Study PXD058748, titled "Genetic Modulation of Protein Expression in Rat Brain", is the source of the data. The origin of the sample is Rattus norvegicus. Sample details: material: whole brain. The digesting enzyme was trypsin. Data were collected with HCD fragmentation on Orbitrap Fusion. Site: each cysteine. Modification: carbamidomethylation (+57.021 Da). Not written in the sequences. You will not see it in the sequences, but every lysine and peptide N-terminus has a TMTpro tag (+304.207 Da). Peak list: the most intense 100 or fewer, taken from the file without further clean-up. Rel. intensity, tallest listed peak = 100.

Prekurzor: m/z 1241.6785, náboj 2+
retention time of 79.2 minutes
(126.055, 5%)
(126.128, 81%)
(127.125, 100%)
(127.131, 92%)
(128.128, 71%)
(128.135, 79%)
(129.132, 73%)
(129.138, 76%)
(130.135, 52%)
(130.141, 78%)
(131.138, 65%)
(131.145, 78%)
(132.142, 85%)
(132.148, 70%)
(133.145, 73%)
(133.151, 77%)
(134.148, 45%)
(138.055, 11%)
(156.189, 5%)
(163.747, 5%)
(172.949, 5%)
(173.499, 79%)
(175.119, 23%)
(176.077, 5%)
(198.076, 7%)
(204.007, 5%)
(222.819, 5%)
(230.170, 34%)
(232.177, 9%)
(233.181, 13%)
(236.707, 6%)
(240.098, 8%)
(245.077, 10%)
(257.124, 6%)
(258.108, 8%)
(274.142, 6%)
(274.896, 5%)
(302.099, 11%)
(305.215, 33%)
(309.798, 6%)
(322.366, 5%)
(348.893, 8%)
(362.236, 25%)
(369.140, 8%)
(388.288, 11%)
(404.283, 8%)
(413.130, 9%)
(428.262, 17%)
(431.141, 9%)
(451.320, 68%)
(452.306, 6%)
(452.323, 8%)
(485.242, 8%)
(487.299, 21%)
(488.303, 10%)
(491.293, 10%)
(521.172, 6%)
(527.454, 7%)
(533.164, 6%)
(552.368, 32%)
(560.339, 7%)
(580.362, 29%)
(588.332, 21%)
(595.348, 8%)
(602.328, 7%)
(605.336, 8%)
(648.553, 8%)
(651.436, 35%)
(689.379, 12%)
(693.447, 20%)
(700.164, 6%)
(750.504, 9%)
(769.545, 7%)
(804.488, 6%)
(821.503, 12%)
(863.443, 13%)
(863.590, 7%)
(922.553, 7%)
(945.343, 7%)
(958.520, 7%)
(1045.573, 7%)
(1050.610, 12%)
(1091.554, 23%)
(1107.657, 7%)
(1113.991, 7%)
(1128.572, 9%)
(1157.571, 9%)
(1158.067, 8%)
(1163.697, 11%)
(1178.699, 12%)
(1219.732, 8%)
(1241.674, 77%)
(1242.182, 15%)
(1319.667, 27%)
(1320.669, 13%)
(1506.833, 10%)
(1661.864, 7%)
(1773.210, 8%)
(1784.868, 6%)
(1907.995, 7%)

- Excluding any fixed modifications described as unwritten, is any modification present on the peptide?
  Negative.

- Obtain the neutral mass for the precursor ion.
  2481.342 Da. Working: subtract the proton mass 1.00728 from the m/z, then multiply by 2.

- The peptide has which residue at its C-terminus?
  The residue is lysine (K).

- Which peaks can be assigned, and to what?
  reporter ion 126.13
reporter ion 127.13
reporter ion 127.13
reporter ion 128.13
reporter ion 128.14
reporter ion 129.13
reporter ion 129.14
reporter ion 130.14
reporter ion 130.14
reporter ion 131.14
reporter ion 131.15
reporter ion 132.14
reporter ion 132.15
reporter ion 133.15
reporter ion 133.15
reporter ion 134.15
whole tag 305.22
b1 362.24
y1 451.32
y1 iso1 452.32
a3 560.34
y2 580.36
b3 588.33
b4 689.38
y3 693.45
y4 821.50
b6 863.44
y5 922.55
b7-H2O 958.52
y6 1050.61
b8 1091.55
y7 1163.70
precursor 2+ 1241.67
precursor 2+ iso1 1242.18
b10 1319.67
b10 iso1 1320.67
y10 1506.83
b13 1661.86

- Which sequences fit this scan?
  GPETSSLDLDIQTQLEK
Estimated probability: 0.99

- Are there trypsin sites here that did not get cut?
  No missed cleavages.